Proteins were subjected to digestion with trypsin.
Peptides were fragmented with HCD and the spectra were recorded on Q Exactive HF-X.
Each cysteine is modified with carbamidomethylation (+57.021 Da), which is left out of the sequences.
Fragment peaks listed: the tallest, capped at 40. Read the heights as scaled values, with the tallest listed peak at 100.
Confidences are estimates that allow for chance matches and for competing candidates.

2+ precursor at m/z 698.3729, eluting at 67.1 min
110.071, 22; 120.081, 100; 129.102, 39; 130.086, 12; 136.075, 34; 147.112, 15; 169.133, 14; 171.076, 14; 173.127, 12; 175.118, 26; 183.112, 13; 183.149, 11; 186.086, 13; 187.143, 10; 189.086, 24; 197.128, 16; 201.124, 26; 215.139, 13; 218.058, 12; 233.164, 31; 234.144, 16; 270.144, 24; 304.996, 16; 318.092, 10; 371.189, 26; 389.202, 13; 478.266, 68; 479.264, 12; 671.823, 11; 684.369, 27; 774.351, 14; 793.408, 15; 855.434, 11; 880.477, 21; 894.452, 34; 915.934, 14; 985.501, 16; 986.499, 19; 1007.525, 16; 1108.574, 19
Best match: STVTITSDIPFSK
P(correct): 99%
Not ruled out: -
PTMs: none | Formula: C62H102N14O22 | Mass error: +1.4 ppm | Intensity explained: 61% | Backbone bonds with an ion: 8 of 12 | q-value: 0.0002
Fragment ions: 120.08 = imm. F, 129.10 = y1-H2O, 130.09 = y1-NH3, 147.11 = y1, 171.08 = b2-H2O, 173.13 = TV-CO internal, 183.11 = TV-H2O internal, 187.14 = TI-CO internal, 189.09 = b2, 197.13 = TI-H2O internal, 201.12 = TV internal, 215.14 = TI internal, 234.14 = y2, 270.14 = b3-H2O, 371.19 = b4-H2O, 389.20 = b4, 478.27 = y4, 793.41 = y7, 894.45 = y8, 1007.53 = y9, 1108.57 = y10